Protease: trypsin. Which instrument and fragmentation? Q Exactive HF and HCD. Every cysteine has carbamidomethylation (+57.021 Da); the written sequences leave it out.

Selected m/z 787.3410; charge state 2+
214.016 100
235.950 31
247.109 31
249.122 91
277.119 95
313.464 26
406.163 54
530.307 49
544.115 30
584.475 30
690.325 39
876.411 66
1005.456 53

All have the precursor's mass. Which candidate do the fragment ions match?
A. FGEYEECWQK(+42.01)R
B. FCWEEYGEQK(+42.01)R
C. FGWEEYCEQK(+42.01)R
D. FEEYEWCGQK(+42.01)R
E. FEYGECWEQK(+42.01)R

FEEYEWCGQK(+42.01)R (D).

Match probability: 0.99
Fragment matches:
ion	m/z
a2	249.122
b2	277.119
b3	406.163
y4	530.307
y5	690.325
y6	876.411
y7	1005.456